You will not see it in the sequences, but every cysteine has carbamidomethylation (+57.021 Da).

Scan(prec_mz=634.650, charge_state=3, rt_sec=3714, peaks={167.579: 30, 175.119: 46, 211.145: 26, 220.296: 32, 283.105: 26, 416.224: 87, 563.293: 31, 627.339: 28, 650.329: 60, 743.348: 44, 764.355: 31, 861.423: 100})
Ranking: {"TGDQVEIIANPNSFGPSR": 0.90}
Modifications: none | Calculated monoisotopic mass: 1900.9279 Da | Cleavages seen: 7 of 17 | Protein: GTP diphosphokinase (relA, A0A0H2UR16) | Species: Streptococcus pneumoniae | Order taken from the database: T1-I7, I8-N10, G15-S17
Labelled peaks: 175.119 [y1] | 416.224 [y4] | 563.293 [y5] | 650.329 [y6] | 743.348 [b7] | 764.355 [y7] | 861.423 [y8]

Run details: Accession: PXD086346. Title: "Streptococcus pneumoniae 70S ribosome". Organism: Streptococcus pneumoniae TIGR4. The study checks for ribosomal protein bL27 and its N-terminal processing in purified 70S ribosomes of Streptococcus pneumoniae. Ribosomes from wild-type TIGR4 are compared with those from a TIGR4 mutant lacking the Prp protease, one run each. Conditions of this sample: strain: TIGR4; material: purified 70S ribosome; extract: in-gel trypsin digest, three gel slices. Protein digestion was performed with trypsin. Instrument used: Q Exactive HF.